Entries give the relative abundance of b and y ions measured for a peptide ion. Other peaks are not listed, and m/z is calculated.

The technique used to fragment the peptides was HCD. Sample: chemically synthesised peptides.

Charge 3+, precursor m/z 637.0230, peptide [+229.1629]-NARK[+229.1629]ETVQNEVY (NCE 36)
182.081	25	y1
281.150	7	y2
344.213	4	b1
529.330	12	b5++
571.351	19	b3
579.853	9	b6++
629.388	12	b7++
693.417	35	b8++
750.438	81	b9++
814.960	100	b10++
864.494	5	b11++

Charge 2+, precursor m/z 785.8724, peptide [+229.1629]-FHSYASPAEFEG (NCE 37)
377.239	31	b1
461.735	88	b6++
510.261	45	b7++
514.298	57	b2
545.780	45	b8++
601.330	81	b3
610.301	14	b9++
764.393	69	b4
835.430	98	b5
922.462	100	b6
1090.552	17	b8
1219.594	14	b9

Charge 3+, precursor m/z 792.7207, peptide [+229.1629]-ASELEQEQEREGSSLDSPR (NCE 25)
175.119	3	y1
272.172	2	y2
301.207	3	b1
359.204	56	y3
517.282	4	b3
552.276	7	y10++
630.366	2	b4
680.826	8	y12++
715.360	2	b10++
759.409	8	b5
761.379	2	y7
779.881	4	b11++
809.377	11	y14++
818.400	3	y8
887.467	2	b6
895.424	1	b14++
930.440	6	y16++
947.443	2	y9
951.966	2	b15++
1009.479	100	b16++
1016.510	6	b7
1038.477	4	y18++
1052.995	10	b17++
1101.522	3	b18++
1144.568	1	b8
1273.611	3	b9

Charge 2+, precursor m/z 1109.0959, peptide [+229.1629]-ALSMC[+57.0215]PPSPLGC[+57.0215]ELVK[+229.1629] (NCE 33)
301.207	23	b1
376.276	44	y1
414.291	23	b2
475.344	10	y2
501.323	32	b3
588.428	10	y3
632.364	29	b4
713.402	50	y11++
717.471	7	y4
792.395	100	b5
793.418	20	y12++
877.501	5	y5
889.447	4	b6
934.523	15	y6
1073.532	17	b8
1144.660	30	y8
1231.692	8	y9
1283.669	5	b10
1328.745	17	y10
1425.797	76	y11
1585.828	5	y12

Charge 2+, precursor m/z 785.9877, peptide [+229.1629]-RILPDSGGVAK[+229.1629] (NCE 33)
376.276	27	y1
386.271	20	b1
447.313	15	y2
499.355	6	b2
546.381	3	y3
562.835	2	b9++
603.403	3	y4
612.439	12	b3
660.424	4	y5
747.456	98	y6
824.519	100	b5
862.483	4	y7
911.551	3	b6
959.536	23	y8
968.573	3	b7
1072.620	6	y9
1124.662	5	b9
1185.704	13	y10
1195.700	10	b10

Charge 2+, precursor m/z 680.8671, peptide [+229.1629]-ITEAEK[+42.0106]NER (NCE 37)
175.119	100	y1
304.162	14	y2
343.254	67	b1
418.204	8	y3
444.302	18	b2
573.345	32	b3
588.310	33	y4
644.382	27	b4
717.353	5	y5
773.424	35	b5
788.390	20	y6
917.432	7	y7
943.530	7	b6
1018.480	22	y8
1057.573	4	b7
1186.615	13	b8

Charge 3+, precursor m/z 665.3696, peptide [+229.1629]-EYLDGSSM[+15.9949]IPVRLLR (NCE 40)
175.119	100	y1
279.198	3	y4++
288.203	7	y2
328.732	1	y5++
359.213	56	b1
377.258	31	y6++
401.287	16	y3
433.800	15	y7++
522.276	62	b2
557.388	3	y4
622.861	10	y11++
635.360	49	b3
656.457	3	y5
680.374	3	y12++
750.387	85	b4
753.509	32	y6
797.411	3	b12++
807.409	41	b5
818.448	3	y14++
866.593	1	y7
894.441	31	b6
910.495	3	b14++
981.473	37	b7
1128.508	4	b8

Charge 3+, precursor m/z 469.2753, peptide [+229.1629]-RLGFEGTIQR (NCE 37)
175.119	77	y1
193.639	15	b1++
208.634	2	y3++
250.181	1	b2++
278.692	4	b3++
303.178	27	y2
352.226	4	b4++
386.271	5	b1
416.262	27	y3
416.748	25	b5++
445.258	28	b6++
495.782	71	b7++
517.309	17	y4
552.324	23	b8++
574.331	100	y5
616.353	16	b9++
703.373	37	y6
832.488	4	b5
850.442	7	y7
889.509	7	b6
907.463	14	y8
990.557	16	b7
1020.547	10	y9
1103.641	2	b8

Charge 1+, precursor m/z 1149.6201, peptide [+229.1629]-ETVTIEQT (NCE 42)
359.213	81	b1
460.260	100	b2
559.329	51	b3
660.377	38	b4
773.461	3	b5
902.503	2	b6

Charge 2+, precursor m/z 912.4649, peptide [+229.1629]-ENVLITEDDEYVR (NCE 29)
175.119	41	y1
359.213	38	b1
437.251	18	y3
473.256	29	b2
566.293	100	y4
572.324	43	b3
681.320	60	y5
685.408	64	b4
796.347	18	y6
798.492	69	b5
925.390	10	y7
1026.438	39	y8
1028.583	15	b7
1139.521	41	y9
1143.609	30	b8
1252.606	43	y10
1258.636	54	b9
1387.679	17	b10
1465.717	17	y12

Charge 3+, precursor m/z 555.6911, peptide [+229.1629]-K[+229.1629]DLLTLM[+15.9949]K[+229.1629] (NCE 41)
294.218	3	b1++
351.731	100	b2++
376.276	15	y1
408.273	28	b3++
464.815	22	b4++
515.339	18	b5++
523.311	3	y2
571.881	6	b6++
587.428	1	b1
636.395	2	y3
702.455	9	b2
737.443	2	y4
815.539	5	b3
928.623	4	b4
1029.671	3	b5
1142.755	1	b6